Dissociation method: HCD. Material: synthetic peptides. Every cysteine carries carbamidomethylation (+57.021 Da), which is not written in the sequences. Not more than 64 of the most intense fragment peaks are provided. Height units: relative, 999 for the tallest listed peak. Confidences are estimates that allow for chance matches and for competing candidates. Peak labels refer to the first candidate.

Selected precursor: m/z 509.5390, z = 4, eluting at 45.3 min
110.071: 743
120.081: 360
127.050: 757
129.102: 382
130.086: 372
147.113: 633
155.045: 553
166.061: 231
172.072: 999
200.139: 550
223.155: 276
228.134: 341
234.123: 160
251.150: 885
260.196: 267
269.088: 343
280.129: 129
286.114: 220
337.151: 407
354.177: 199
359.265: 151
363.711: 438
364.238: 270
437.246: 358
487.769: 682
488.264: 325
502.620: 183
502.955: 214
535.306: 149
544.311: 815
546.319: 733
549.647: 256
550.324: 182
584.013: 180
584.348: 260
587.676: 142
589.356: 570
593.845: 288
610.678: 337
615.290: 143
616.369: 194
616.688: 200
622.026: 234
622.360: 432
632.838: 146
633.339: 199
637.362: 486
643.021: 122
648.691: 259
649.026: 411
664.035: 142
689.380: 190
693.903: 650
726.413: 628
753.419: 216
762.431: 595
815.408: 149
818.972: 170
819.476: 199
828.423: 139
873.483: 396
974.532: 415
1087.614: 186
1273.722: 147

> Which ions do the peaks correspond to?
147.113 is y1 +K; 260.196 is y2 +L; 359.265 is y3 +V; 589.356 is y5 +TE; 726.413 is y6 +H; 363.711 is y6(2+); 873.483 is y7 +F; 437.246 is y7(2+); 974.532 is y8 +T; 487.769 is y8(2+); 1087.614 is y9 +L; 544.311 is y9(2+); 593.845 is y10(2+) +V; 1273.722 is y11 +S; 637.362 is y11(2+); 693.903 is y12(2+) +L; 818.972 is y14(2+) +IH; 546.319 is y14(3+); 584.013 is y15(3+) +I; 622.026 is y16(3+) +N; 172.072 is b2 +GN; 286.114 is b3 +N; 762.431 is b7; 129.102 is y1-18; 130.086 is y1-17; 535.306 is y9-18(2+); 155.045 is b2-17; 269.088 is b3-17; 200.139 is internal NI-28; 223.155 is internal IH-28; 228.134 is internal NI; 251.150 is internal IH; 110.071 is H immonium; 120.081 is F immonium; 584.348 is y15(3+) M+1; 622.360 is y16(3+) M+1; 819.476 is y14(2+) M+1

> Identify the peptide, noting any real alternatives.
GNNIIHLSVLTFHTEVLK, secure

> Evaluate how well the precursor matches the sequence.
m/z (calc) = 509.5388; error = +0.3 ppm.